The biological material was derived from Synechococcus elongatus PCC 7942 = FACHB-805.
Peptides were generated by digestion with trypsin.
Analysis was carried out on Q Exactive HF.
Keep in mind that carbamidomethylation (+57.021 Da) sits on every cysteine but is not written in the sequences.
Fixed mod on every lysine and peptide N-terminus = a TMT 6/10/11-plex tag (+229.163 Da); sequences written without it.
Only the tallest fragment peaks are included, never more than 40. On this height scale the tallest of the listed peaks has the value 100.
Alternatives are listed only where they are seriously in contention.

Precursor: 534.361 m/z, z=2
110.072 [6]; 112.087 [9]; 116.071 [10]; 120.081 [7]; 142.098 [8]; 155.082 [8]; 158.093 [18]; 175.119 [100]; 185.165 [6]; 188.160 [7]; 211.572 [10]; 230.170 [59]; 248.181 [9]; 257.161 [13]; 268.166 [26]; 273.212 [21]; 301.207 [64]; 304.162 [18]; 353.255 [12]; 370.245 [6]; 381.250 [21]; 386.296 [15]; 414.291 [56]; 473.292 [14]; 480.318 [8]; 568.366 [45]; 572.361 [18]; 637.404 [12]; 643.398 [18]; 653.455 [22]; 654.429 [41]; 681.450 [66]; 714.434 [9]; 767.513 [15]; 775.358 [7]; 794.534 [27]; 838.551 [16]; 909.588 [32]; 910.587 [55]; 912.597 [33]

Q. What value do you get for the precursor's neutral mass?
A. M = (m/z − 1.00728) × 2 = 1066.707 Da.

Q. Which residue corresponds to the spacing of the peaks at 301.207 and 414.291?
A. The gap comes to 113.084. The residue that fits is leucine or isoleucine (L/I), residue mass 113.084.

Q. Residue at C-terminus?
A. R, that is, arginine.

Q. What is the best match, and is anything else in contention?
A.
- ALPGLLVR (prob. 0.99)

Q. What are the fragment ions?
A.
175.12,y1
654.43,y6
767.51,y7
301.21,b1
414.29,b2
568.37,b4
681.45,b5
794.53,b6
158.09,y1-NH3
257.16,y2-NH3
370.25,y3-NH3
637.40,y6-NH3
273.21,a1
386.30,a2
653.46,a5
155.08,internal PG
268.17,internal LPG
381.25,internal LPGL
480.32,internal PGLLV
112.09,Imm-R-NH3
230.17,tag ion
Likely interfering peptide: TAAVAALGELGDER (3+), giving y2 304.16, b3 473.29, b4 572.36, b5 643.40, b6 714.43, y7 775.36